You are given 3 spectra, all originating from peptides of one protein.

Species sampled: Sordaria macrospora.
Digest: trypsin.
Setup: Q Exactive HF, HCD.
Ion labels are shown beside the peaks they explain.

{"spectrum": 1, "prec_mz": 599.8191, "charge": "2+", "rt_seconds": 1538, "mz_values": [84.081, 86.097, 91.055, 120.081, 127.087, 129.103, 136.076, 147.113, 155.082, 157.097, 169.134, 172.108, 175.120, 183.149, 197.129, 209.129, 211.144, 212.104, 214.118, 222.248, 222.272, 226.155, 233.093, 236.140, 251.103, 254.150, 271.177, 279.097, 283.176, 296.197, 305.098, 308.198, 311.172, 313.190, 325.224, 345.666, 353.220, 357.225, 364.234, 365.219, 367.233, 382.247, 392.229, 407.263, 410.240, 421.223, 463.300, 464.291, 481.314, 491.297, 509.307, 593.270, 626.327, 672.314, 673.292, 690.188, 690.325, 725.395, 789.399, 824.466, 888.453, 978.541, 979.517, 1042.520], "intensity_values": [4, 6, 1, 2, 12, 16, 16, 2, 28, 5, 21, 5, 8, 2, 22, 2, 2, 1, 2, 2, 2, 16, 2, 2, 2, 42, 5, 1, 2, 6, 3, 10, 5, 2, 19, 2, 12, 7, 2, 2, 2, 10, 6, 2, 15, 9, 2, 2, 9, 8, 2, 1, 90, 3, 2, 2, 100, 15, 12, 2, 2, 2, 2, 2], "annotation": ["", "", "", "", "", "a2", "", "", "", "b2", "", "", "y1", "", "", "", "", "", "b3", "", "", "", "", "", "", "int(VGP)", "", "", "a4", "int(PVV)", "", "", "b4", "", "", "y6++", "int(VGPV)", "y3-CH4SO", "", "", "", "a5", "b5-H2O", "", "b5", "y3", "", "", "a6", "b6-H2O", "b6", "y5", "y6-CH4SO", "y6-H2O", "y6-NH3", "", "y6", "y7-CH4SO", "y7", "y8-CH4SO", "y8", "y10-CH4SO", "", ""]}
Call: GVGPVVPGDVM(ox)R (prob. 99%)

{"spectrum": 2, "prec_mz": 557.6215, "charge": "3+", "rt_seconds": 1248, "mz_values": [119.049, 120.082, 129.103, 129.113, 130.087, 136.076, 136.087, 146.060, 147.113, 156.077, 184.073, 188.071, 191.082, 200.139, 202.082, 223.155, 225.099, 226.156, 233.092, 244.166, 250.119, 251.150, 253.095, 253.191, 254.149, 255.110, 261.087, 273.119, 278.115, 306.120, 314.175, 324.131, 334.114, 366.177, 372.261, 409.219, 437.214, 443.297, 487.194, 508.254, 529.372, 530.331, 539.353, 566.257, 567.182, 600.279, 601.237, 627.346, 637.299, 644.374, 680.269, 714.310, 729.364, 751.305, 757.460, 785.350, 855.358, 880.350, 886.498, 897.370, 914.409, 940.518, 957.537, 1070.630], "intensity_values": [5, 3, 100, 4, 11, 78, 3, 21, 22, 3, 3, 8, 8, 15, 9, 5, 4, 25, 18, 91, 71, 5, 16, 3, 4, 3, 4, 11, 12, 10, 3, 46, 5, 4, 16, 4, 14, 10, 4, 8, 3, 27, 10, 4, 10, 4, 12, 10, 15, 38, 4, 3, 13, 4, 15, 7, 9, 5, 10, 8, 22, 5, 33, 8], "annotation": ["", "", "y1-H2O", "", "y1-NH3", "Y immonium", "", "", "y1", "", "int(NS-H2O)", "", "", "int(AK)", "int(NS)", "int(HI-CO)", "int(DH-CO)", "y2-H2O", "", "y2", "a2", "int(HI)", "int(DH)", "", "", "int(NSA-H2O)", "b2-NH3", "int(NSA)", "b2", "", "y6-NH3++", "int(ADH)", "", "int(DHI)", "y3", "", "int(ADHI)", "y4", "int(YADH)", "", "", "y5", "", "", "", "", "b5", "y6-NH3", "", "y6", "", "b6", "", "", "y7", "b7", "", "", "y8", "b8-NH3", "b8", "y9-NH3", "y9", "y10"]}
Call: NYADHIAELNSAKPK (prob. 99%)

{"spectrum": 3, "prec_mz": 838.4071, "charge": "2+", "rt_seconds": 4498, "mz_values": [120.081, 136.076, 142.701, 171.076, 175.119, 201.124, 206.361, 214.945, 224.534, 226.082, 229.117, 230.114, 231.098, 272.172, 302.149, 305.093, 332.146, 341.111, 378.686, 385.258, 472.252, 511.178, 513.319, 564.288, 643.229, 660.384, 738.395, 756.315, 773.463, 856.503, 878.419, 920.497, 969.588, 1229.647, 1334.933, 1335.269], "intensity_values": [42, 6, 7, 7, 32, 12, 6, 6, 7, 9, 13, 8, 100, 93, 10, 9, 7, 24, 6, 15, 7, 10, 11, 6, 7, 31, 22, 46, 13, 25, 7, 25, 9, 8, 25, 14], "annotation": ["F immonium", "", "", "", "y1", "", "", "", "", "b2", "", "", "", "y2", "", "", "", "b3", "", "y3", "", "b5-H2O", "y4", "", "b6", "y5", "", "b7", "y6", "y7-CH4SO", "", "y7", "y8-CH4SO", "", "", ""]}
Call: (pyro)-QNDSTNLM(ox)LFQIPR (prob. 99%)

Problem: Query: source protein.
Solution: Fumarylacetoacetase-like C-terminal domain-containing protein (SMACR_02997, A0A8S8ZZJ4).

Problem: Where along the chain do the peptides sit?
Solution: NYADHIAELNSAKPK (27-41), QNDSTNLMLFQIPR (162-175), GVGPVVPGDVMR (199-210).

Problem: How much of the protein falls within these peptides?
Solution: 17% of the sequence (41 out of 241 residues).